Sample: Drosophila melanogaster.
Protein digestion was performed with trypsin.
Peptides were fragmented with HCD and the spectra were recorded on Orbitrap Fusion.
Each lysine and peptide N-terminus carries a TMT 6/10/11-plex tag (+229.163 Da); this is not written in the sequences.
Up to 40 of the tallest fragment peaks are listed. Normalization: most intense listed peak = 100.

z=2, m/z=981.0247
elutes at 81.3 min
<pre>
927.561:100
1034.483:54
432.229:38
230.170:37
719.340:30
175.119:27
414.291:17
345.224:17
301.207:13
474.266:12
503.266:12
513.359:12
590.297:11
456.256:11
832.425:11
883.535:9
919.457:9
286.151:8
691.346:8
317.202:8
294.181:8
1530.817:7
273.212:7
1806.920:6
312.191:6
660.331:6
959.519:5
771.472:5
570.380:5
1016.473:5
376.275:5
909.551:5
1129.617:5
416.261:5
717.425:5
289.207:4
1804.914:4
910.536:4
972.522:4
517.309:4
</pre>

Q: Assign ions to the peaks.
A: y8 (927.56) | b8 (1034.48) | b2 (432.23) | cleaved tag (230.17) | b5 (719.34) | y1 (175.12) | b3 (503.27) | b4 (590.30) | b6 (832.43) | b7 (919.46) | y2-NH3 (286.15) | a5 (691.35) | b1 (317.20) | PLT-H2O internal (294.18) | PLT internal (312.19) | b8-H2O (1016.47) | y8-H2O (909.55) | y10 (1129.62) | y3 (416.26) | y6 (717.43) | a1 (289.21) | y8-NH3 (910.54) | y4 (517.31)

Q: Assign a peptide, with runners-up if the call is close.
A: SDASELSDPLTVTLQR
Posterior probability: 99%

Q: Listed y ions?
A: y1, y3, y4, y6, y8 and y10.

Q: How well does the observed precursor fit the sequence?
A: Using the theoretical m/z of 981.0231, one obtains an error of +1.7 ppm.